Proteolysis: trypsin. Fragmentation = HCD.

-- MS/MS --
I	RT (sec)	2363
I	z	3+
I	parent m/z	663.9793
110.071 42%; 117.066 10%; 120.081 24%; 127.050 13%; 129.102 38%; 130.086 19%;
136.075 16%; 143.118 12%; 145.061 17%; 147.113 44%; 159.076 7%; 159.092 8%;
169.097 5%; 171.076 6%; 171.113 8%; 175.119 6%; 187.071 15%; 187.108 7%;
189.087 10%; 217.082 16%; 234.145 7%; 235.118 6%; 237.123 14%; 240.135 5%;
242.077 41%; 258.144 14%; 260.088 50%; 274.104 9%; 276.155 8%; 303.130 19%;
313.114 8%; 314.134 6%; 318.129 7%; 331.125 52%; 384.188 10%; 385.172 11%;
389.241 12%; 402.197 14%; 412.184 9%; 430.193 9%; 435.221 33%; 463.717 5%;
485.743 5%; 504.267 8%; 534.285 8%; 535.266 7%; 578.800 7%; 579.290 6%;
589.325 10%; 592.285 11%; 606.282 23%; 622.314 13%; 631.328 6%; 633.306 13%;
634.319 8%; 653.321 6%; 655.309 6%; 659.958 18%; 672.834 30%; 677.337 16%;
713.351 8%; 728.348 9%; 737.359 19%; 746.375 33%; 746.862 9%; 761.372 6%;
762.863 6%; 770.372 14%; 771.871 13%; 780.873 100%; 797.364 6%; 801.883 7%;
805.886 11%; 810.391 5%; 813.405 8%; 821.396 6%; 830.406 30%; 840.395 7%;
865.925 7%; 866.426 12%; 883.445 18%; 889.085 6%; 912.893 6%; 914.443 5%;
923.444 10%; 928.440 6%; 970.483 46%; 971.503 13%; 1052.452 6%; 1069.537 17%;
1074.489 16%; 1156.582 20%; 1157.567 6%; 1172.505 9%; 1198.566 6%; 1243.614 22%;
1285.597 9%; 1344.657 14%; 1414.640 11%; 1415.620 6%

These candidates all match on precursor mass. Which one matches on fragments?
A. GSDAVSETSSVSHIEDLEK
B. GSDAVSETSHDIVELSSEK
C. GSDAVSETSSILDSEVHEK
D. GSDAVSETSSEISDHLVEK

Final answer: A, GSDAVSETSSVSHIEDLEK. Ion types: b and y; matched: 23 for A, 17 for B, 19 for C and 18 for D.

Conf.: firm
Peak assignments: 780.87 is y14++; 331.13 is b4; 260.09 is b3; 970.48 is y8; 147.11 is y1; 110.07 is immonium H; 242.08 is b3-H2O; 129.10 is y1-H2O; 672.83 is y12++; 830.41 is y15++; 1243.61 is y11; 1156.58 is y10; 130.09 is y1-NH3; 737.36 is y13++; 303.13 is a4; 883.45 is y7; 145.06 is b2; 217.08 is int SE; 187.07 is int DA; 402.20 is a5; 1344.66 is y12; 258.14 is y2-H2O; 771.87 is y14-H2O++; 622.31 is y11++; 127.05 is b2-H2O; 633.31 is y5; 389.24 is y3; 143.12 is int AV-CO; 866.43 is y7-NH3; 117.07 is a2; 923.44 is y17++; 189.09 is int TS; 430.19 is b5; 412.18 is b5-H2O; 274.10 is int SDA; 728.35 is y13-H2O++; 171.11 is int AV; 504.27 is y4; 276.16 is y2; 313.11 is b4-H2O; 318.13 is int SET; 865.93 is y16++; 187.11 is int VS; 578.80 is y10++; 159.08 is int DA-CO; 171.08 is int TS-H2O; 821.40 is y15-H2O++; 914.44 is y17-H2O++; 485.74 is y8++; 169.10 is int VS-H2O